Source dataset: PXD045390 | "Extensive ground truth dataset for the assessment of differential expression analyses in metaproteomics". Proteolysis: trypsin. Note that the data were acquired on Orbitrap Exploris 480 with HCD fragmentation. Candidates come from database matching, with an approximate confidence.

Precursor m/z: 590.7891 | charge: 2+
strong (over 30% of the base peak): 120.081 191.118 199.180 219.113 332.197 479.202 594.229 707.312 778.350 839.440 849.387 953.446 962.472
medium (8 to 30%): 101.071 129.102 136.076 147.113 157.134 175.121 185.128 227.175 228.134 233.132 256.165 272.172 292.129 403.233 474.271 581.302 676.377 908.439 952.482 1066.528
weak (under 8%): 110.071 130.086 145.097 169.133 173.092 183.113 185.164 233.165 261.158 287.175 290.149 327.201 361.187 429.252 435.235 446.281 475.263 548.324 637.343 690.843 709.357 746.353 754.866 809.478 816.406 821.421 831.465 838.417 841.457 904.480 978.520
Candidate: AFLAALDGSC(cam)R - 99%
Modifications: carbamidomethylation on C10
Chemical formula: C50H81N15O16S
Precursor error: -5.9 ppm
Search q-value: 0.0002
Residues whose order the peaks leave open: A1-F2, G8-C10
Peak identities: 175.121 -> y1; 479.202 -> y4; 594.229 -> y5; 707.312 -> y6; 778.350 -> y7; 849.387 -> y8; 962.472 -> y9; 219.113 -> b2; 332.197 -> b3; 403.233 -> b4; 474.271 -> b5; 191.118 -> a2; 157.134 -> internal LA-CO; 185.128 -> internal LA; 233.165 -> internal FL-CO; 256.165 -> internal LAA; 261.158 -> internal FL; 120.081 -> imm. F
Probable co-eluting peptide: GAVIYQIYPR (2+, m/z 590.34): 228.134 -> b3; 272.172 -> y2; 435.235 -> y3; 676.377 -> y5; 839.440 -> y6